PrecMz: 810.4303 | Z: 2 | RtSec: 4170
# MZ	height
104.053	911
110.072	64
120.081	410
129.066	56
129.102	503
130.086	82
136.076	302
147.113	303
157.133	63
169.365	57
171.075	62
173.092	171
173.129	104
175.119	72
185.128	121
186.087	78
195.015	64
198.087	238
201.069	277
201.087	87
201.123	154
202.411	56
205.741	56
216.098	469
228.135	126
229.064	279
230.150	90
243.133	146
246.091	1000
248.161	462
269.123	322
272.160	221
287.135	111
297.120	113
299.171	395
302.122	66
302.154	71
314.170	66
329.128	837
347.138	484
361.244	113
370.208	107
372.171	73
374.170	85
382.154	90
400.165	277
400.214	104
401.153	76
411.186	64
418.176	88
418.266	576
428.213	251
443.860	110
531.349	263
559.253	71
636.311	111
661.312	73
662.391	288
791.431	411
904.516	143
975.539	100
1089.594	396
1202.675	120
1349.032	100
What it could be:
- MNTAINAIEMLGITK (0.99)
PTMs: none
Precursor error: +2.3 ppm
Explained intensity: 78%
Cleavages seen: 12 of 14
Observed mass: 1618.846 Da
Ions assigned:
246.091,b2
104.053,Imm-M
329.128,b3-H2O
418.266,y4
129.102,y1-H2O
347.138,b3
216.098,internal NT
248.161,y2
791.431,y7
1089.594,y10
299.171,internal AIN
269.123,internal NTA-H2O
147.113,y1
662.391,y6
229.064,b2-NH3
400.165,b4-H2O
531.349,y5
428.213,internal NAIE
198.087,internal NT-H2O
272.160,internal GIT
173.092,internal TA
243.133,internal IE
904.516,y8
228.135,internal IN
185.128,internal AI
1202.675,y11
361.244,y3
287.135,internal NTA
370.208,internal AINA
230.150,y2-H2O
418.176,b4
130.086,y1-NH3
186.087,internal NA
401.153,b4-NH3
302.154,internal MLG
314.170,internal AIE
157.133,internal AI-CO

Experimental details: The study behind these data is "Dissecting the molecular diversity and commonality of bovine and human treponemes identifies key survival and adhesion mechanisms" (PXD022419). Conditions of this sample: material: cell pellet. Enzyme used for proteolysis: trypsin. Measurements were performed with Q Exactive as the instrument.